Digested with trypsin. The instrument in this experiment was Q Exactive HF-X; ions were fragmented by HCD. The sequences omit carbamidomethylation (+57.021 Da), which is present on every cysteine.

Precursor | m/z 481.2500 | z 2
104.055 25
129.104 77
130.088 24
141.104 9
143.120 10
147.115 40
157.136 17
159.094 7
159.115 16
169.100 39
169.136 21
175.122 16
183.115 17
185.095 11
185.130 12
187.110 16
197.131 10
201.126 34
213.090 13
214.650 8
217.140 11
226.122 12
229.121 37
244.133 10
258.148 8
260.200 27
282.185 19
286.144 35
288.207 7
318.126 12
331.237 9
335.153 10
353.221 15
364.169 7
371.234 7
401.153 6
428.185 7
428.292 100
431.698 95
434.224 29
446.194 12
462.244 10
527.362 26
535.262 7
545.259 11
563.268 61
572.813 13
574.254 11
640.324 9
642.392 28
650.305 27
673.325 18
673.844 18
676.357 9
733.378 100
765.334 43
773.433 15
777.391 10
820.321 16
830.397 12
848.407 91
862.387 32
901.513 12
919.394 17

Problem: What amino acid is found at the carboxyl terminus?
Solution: R = arginine.

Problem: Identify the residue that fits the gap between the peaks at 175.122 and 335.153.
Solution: The spacing comes out at 160.031. That corresponds to cysteine (C) with carbamidomethylation, residue mass 160.031.

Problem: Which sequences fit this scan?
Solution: IDGLEVCR
Confidence: 0.99
Other candidates: none in contention

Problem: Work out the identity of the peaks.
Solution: 175.122 is y1; 201.126 is a2; 229.121 is b2; 258.148 is a3; 286.144 is b3; 318.126 is y2-NH3; 335.153 is y2; 434.224 is y3; 545.259 is y4-H2O; 563.268 is y4; 676.357 is y5; 733.378 is y6; 830.397 is y7-H2O; 848.407 is y7
Likely also present: VPDGMWEK (2+), giving 147.115 is y1; 197.131 is b2; 462.244 is y3; 650.305 is y5; 765.334 is y6; 862.387 is y7